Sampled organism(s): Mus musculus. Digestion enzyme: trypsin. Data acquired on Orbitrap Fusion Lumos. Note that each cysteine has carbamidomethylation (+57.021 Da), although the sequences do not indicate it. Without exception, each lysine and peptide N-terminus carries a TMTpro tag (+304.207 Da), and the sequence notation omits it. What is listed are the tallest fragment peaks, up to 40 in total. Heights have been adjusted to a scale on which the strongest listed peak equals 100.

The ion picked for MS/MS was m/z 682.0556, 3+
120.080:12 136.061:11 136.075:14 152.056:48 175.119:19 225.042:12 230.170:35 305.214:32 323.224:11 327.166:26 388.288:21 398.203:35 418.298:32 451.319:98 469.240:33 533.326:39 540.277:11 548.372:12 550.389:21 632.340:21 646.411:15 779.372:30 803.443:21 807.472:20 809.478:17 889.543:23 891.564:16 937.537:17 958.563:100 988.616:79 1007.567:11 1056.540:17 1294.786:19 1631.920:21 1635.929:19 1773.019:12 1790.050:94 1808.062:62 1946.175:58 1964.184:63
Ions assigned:
958.563,b6-H3PO4
451.319,y1
988.616,y6
533.326,b2
305.214,tag ion
418.298,b1
889.543,b5
550.389,y2
1056.540,b6
891.564,y5
646.411,b3
Likeliest peptide: LDISRS(ph)PPLMVK
Certainty: 0.95
Next best: nothing close
Modified residues: phosphorylation on S6
Chemical formula: C76[13C]14H157N18[15N]4O26PS
Calculated monoisotopic mass: 2043.1449 Da
Precursor mass error: +0.0 ppm
Intensity explained: 38%
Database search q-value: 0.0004
Protein: Rho GTPase-activating protein 24 (Arhgap24, Q8C4V1)
Location: 409-420
Protein's organism: Mus musculus